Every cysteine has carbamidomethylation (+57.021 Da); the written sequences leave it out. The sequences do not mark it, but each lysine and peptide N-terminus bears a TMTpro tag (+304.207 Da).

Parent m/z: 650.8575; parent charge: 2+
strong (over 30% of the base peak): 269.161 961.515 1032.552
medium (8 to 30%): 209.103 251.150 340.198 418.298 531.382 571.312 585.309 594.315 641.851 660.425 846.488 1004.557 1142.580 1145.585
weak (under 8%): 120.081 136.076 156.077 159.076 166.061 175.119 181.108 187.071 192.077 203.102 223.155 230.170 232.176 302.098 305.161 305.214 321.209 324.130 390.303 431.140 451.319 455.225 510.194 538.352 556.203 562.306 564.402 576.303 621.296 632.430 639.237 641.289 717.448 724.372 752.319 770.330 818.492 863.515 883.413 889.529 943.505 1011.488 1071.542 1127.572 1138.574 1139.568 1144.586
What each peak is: 269.16 = y2+ +HL, 340.20 = y3+ +A, 455.23 = y4+ +D, 641.29 = y6+ +GE, 770.33 = y7+ +E, 883.41 = y8+ +L, 418.30 = b1+ +L, 531.38 = b2+ +L, 660.43 = b3+ +E, 717.45 = b4+ +G, 846.49 = b5+ +E, 961.52 = b6+ +D, 1032.55 = b7+ +A, 585.31 = b8++ +H, 251.15 = y2-H2O+, 752.32 = y7-H2O+, 943.51 = b6-H2O+, 576.30 = b8-H2O++, 390.30 = a1+, 632.43 = a3+, 818.49 = a5+, 1004.56 = a7+, 641.85 = parent-H2O++, 159.08 = internal-EG-CO, 181.11 = internal-AH-CO, 187.07 = internal-EG, 209.10 = internal-AH, 302.10 = internal-GED, 324.13 = internal-DAH, 431.14 = internal-EGED, 305.21 = cleaved tag
Shortlist:
1) LLEGEDAHL (99%)
Mods: only the fixed ones
Mass error: +0.7 ppm
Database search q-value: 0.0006
Neutral mass: 1299.700 Da
Cleavage: one end was not made by the enzyme
Stretches of unproven order: none

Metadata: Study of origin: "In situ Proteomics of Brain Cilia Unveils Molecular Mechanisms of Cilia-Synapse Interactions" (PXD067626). This sample is of Mus musculus origin. The protein sample was treated with trypsin for digestion. Spectra were acquired by HCD fragmentation.